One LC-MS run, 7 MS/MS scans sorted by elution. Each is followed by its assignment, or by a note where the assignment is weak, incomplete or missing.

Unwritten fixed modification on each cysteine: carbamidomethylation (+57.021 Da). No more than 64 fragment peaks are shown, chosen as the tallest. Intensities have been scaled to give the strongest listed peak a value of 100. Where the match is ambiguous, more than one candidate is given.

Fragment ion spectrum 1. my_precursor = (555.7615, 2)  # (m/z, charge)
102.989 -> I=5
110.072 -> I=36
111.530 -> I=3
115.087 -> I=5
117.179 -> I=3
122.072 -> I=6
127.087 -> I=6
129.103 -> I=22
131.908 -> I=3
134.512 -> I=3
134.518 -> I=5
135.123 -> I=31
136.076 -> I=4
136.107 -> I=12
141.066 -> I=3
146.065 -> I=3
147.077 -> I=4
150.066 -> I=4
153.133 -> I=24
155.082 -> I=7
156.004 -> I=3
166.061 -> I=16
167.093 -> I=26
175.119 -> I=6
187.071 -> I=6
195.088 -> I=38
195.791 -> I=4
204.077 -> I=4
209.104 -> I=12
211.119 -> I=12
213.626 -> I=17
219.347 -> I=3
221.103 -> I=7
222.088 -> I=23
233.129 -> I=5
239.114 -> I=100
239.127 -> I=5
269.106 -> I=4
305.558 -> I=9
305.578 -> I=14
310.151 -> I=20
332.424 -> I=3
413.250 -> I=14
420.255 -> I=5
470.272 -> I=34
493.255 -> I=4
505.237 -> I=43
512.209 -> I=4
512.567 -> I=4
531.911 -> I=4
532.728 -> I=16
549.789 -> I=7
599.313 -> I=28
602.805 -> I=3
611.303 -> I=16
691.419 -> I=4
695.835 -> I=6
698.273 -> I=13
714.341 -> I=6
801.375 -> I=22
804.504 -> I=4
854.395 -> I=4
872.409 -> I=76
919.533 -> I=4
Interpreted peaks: 153.133 y1+ +K[+6.0201], 413.250 y3+ +PY, 470.272 y4+ +G, 599.313 y5+ +E, 714.341 y6+ +D, 801.375 y7+ +S, 872.409 y8+ +A, 505.237 y9++ +H, 239.114 b2+ +TH, 310.151 b3+ +A, 512.209 b5+ +SD, 698.273 b7+ +EG, 135.123 y1-H2O+, 136.107 y1-NH3+, 854.395 y8-H2O+, 221.103 b2-H2O+, 211.119 a2+, 127.087 internal-GP-CO, 155.082 internal-GP, 187.071 internal-EG, 209.104 internal-HA, 110.072 imm. H, 136.076 imm. Y
Potential peptides:
* THASDEGPYK[+6.0201], probability 0.99
Mods: a heavy SILAC label on K10; Chemical formula: C41[13C]6H69N13O18; Precursor mass error: -0.0 ppm; Protein's organism: Mus musculus; Observed mass: 1109.508 Da

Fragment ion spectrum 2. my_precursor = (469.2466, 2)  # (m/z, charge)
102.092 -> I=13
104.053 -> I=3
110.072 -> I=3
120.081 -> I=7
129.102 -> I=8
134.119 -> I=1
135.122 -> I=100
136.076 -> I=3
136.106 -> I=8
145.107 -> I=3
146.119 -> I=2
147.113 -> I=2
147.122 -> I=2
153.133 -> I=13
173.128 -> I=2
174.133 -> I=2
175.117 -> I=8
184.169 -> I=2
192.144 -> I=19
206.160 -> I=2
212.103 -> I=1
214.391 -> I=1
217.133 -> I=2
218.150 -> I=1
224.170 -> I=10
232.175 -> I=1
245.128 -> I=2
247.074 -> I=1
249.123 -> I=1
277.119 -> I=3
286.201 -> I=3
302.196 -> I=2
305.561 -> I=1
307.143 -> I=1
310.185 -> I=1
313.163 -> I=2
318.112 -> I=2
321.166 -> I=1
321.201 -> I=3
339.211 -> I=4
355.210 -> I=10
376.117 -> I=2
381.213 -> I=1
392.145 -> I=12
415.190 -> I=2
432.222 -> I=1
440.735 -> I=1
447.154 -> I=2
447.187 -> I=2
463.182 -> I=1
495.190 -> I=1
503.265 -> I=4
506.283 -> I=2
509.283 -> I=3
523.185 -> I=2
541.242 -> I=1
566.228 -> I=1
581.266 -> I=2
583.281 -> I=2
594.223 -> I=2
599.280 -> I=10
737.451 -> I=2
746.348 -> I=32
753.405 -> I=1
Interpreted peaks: 153.133 y1+ +K[+6.0201], 224.170 y2+ +A, 355.210 y3+ +M, 599.280 y5+ +ED, 746.348 y6+ +F, 440.735 y7++ +K[+6.0201], 192.144 b2+ +GK[+6.0201], 339.211 b3+ +F, 583.281 b5+ +ED, 135.122 y1-H2O+, 136.106 y1-NH3+, 206.160 y2-H2O+, 581.266 y5-H2O+, 432.222 y7-NH3++, 174.133 b2-H2O+, 175.117 b2-NH3+, 321.201 b3-H2O+, 318.112 internal-DMA, 376.117 internal-EDM, 392.145 internal-FED, 447.154 internal-EDMA, 523.185 internal-FEDM, 104.053 imm. M, 120.081 imm. F
Potential peptides:
* GK[+6.0201]FEDMAK[+6.0201], probability 0.99
Mods: a heavy SILAC label on K2 and a heavy SILAC label on K8; Chemical formula: C28[13C]12H64N10O13S; Precursor mass error: +0.9 ppm; Observed mass: 936.479 Da

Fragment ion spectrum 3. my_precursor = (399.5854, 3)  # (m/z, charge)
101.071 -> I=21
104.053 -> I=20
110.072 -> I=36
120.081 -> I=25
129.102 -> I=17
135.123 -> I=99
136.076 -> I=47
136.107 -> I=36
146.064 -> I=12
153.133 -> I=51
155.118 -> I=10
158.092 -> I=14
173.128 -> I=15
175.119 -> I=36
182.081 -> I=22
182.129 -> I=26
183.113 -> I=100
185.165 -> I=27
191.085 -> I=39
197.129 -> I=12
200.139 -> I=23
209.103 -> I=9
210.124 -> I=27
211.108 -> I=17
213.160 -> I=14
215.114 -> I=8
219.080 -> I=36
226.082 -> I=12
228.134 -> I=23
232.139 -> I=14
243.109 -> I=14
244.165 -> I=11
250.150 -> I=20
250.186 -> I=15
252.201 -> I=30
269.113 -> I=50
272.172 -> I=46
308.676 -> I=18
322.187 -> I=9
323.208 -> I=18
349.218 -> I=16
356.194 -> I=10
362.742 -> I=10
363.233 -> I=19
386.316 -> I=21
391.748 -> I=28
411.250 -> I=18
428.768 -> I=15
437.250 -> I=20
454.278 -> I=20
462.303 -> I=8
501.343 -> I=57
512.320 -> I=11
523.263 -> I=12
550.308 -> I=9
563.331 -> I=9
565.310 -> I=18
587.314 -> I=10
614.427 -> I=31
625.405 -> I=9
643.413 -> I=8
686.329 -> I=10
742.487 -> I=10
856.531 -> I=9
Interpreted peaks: 153.133 y1+ +K[+6.0201], 252.201 y2+ +V, 386.316 y3+ +K[+6.0201], 501.343 y4+ +D, 614.427 y5+ +I, 742.487 y6+ +Q, 856.531 y7+ +N, 428.768 y7++, 228.134 b2+ +QV, 135.123 y1-H2O+, 136.107 y1-NH3+, 362.742 y6-H2O++, 363.233 y6-NH3++, 210.124 b2-H2O+, 211.108 b2-NH3+, 323.208 b3-H2O+, 437.250 b4-H2O+, 565.310 b5-H2O+, 101.071 a1+, 200.139 a2+, 349.218 internal-DK[+6.0201]V, 356.194 internal-LNQ, 462.303 internal-IDK[+6.0201]V
Potential peptides:
* QVLNQIDK[+6.0201]VK[+6.0201], probability 0.99
Mods: a heavy SILAC label on K8 and a heavy SILAC label on K10; Chemical formula: C40[13C]12H93N15O16; Precursor mass error: +1.4 ppm; Protein's organism: Mus musculus; Observed mass: 1195.734 Da

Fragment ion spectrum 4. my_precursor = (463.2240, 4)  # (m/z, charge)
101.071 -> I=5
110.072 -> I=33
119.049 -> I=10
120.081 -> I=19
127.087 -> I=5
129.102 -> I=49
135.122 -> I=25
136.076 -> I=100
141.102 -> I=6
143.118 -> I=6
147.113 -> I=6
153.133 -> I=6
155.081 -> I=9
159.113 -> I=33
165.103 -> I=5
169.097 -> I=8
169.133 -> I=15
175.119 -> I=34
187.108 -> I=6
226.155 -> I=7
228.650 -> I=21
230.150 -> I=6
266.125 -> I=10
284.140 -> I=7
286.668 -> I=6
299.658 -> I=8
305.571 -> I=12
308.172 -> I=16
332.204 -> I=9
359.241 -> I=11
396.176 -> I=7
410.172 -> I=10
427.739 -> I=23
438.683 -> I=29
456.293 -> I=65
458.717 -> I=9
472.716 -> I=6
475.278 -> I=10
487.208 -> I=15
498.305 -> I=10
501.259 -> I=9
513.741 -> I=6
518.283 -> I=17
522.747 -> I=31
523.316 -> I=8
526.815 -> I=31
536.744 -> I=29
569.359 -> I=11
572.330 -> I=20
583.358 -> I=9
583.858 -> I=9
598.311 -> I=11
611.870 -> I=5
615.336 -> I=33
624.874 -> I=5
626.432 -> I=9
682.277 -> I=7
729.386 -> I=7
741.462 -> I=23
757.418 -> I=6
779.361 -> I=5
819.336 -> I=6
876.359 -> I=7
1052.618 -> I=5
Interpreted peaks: 175.119 y1+ +R, 332.204 y2+ +R[+0.9840], 518.283 y3+ +W, 615.336 y4+ +P, 308.172 y4++, 266.125 b3+ +AGH, 682.277 b7+, 819.336 b8+ +H, 410.172 b8++, 876.359 b9+ +G, 438.683 b9++, 487.208 b10++ +P, 536.744 b11++ +V, 501.259 y3-NH3+, 598.311 y4-NH3+, 299.658 y4-NH3++, 101.071 a2+, 458.717 precursor-H2O++++, 127.087 internal-GP-CO, 155.081 internal-GP, 284.140 internal-PW, 110.072 imm. H, 136.076 imm. Y
Potential peptides:
* AGHESEAHGPVYPWR[+0.9840]R, probability 0.90
Mods: citrullination on R15; Chemical formula: C82H116N26O24; Precursor mass error: +0.7 ppm; Protein's organism: Mus musculus; Observed mass: 1848.867 Da

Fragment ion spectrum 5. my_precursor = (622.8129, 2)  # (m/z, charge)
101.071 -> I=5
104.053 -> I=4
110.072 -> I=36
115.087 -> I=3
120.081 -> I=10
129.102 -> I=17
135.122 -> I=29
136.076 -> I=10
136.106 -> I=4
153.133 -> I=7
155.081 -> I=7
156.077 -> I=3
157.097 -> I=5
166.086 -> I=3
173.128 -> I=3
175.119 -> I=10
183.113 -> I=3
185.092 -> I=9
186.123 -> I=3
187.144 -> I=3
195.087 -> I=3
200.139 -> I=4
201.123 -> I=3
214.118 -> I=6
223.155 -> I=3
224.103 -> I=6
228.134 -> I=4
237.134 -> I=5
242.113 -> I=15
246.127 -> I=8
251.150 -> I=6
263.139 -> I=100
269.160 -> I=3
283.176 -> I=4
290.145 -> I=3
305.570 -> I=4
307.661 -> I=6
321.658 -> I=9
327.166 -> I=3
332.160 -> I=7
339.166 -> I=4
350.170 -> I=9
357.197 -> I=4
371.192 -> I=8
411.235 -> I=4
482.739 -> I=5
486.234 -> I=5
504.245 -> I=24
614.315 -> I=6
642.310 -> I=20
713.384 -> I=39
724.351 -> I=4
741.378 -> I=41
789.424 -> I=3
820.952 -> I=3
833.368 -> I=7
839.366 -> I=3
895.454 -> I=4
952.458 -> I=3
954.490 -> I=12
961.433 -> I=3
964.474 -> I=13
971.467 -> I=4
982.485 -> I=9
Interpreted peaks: 166.086 y1+ +F, 263.139 y2+ +P, 350.170 y3+ +S, 504.245 y5+ +PG, 642.310 b5+, 321.658 b5++, 741.378 b6+ +V, 371.192 b6++, 895.454 b8+ +PG, 982.485 b9+ +S, 332.160 y3-H2O+, 486.234 y5-H2O+, 724.351 b6-NH3+, 964.474 b9-H2O+, 482.739 b9-H2O++, 614.315 a5+, 713.384 a6+, 954.490 a9+, 155.081 internal-PG, 157.097 internal-SP-CO, 185.092 internal-SP, 224.103 internal-PGS-H2O, 237.134 internal-HV, 242.113 internal-PGS, 339.166 internal-PGSP, 101.071 imm. Q, 110.072 imm. H, 120.081 imm. F, 136.076 imm. Y
Potential peptides:
* YRGQHVPGSPF, probability 0.99
Mods: none; Chemical formula: C57H81N17O15; Precursor mass error: +1.2 ppm; Protein's organism: Mus musculus; Observed mass: 1243.611 Da; Specificity: one end was not made by the enzyme

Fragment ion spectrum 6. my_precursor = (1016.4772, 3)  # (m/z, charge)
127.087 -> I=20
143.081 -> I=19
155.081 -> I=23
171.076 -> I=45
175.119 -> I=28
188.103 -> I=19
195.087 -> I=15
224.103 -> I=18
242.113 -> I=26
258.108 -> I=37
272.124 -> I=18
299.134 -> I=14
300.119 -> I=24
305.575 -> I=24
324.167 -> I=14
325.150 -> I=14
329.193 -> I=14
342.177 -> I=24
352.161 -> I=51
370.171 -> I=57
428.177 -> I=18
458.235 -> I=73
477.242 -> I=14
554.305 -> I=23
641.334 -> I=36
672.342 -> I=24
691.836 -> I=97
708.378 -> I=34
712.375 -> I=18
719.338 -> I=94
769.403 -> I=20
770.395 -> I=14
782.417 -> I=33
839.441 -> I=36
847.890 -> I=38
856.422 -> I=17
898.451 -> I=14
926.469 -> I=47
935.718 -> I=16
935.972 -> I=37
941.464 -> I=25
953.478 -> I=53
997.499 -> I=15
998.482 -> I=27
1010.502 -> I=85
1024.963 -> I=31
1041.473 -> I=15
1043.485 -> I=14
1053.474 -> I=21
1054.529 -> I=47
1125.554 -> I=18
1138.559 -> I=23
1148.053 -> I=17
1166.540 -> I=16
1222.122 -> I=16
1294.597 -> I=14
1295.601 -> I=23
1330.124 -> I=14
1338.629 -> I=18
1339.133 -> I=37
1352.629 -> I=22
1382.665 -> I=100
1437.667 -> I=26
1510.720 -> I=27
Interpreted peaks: 175.119 y1+ +R, 458.235 y4+ +PGE, 258.108 b3+ +GEA, 953.478 b11+, 477.242 b11++, 1338.629 b16+, 1166.540 b14-H2O+
Potential peptides:
* GEAGAPGVKGESGSPGEN[+0.9840]GSPGPMGPRGLPGER isolated at M+1, probability 0.55
* GEAGAPGVKGESGSPGENGSPGPMGPRGLPGER isolated at M+2, probability 0.05
* anything else, probability 0.40
Observed mass: 3046.410 Da (M+1 peak)

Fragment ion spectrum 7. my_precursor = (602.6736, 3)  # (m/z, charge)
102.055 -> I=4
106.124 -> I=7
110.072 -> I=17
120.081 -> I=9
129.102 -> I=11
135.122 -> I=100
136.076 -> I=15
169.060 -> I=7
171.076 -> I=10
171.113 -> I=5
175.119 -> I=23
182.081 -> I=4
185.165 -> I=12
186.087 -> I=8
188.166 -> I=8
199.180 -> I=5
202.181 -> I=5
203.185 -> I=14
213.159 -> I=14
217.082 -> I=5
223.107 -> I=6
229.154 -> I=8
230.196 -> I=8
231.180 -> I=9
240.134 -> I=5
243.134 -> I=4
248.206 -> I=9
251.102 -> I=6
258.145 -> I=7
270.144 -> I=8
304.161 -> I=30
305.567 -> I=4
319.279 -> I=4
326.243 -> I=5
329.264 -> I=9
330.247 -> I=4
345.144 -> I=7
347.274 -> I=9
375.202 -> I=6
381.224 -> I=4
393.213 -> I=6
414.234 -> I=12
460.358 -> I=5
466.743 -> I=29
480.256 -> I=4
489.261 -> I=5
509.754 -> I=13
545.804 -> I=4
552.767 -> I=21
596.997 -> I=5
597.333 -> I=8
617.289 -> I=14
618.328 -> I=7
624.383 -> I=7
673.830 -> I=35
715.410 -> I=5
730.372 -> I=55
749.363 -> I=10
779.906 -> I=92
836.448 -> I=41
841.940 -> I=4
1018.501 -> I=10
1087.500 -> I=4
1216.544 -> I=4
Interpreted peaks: 175.119 y1+ +R, 715.410 y6+, 624.383 b6+, 381.224 b7++ +H, 489.261 b9++ +SE, 545.804 b10++ +L, 480.256 b9-H2O++, 102.055 imm. E, 110.072 imm. H
Potential peptides:
* SARPLVHSELAVLEQR isolated at M+1, probability 0.50
* anything else, probability 0.50
Observed mass: 1804.999 Da (M+1 peak)

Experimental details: Sampled organism(s): Mus musculus. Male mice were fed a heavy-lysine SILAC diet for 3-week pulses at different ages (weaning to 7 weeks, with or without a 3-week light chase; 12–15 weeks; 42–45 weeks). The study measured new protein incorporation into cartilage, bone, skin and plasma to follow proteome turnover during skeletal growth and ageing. Sample details: treatment: pulsed SILAC heavy lysine diet. The sample was digested using trypsin. Fragmentation by HCD.